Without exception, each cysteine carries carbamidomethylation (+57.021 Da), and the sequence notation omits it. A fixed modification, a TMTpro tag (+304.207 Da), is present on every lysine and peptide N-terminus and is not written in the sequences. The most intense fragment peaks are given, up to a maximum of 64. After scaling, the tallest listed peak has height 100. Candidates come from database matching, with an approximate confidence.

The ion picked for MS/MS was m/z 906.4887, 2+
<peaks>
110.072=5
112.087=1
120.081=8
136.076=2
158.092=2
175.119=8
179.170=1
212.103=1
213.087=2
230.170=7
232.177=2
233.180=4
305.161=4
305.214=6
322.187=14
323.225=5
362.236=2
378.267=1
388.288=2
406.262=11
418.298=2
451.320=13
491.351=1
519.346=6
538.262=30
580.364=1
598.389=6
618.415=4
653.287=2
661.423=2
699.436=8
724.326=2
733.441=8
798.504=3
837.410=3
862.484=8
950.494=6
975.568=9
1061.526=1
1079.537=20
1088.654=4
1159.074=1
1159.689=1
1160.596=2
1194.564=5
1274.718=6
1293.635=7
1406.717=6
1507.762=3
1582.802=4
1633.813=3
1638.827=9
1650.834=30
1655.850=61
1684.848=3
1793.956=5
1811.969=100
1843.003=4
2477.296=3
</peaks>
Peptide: TIVDELLADSEFR
Certainty: 99%
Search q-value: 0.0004
Protein: Deoxynucleotidyltransferase terminal-interacting protein 2 isoform X1 (DNTTIP2, A0A9F2Q392)
Organism: Python bivittatus
Observed mass: 1810.963 Da
Peaks accounted for:
175.119: y1+
322.187: y2+
538.262: y4+
653.287: y5+
724.326: y6+
837.410: y7+
950.494: y8+
1079.537: y9+
1194.564: y10+
1293.635: y11+
1406.717: y12+
406.262: b1+
519.346: b2+
618.415: b3+
733.441: b4+
862.484: b5+
975.568: b6+
1088.654: b7+
1159.689: b8+
1274.718: b9+
158.092: y1-NH3+
305.161: y2-NH3+
1061.526: y9-H2O+
378.267: a1+
491.351: a2+
1811.969: parent+
112.087: imm. R-NH3
120.081: imm. F
305.214: cleaved tag

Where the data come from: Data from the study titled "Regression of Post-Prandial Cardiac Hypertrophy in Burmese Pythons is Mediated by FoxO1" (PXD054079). Sample organism: Python bivittatus. Sample details: material: heart ventricle tissue; mixed: pooled feeding timepoints (TMT multiplex). Enzyme: trypsin. Spectra from Q Exactive HF-X. Fragment peaks have been charge-reduced to 1+ wherever their charge could be determined.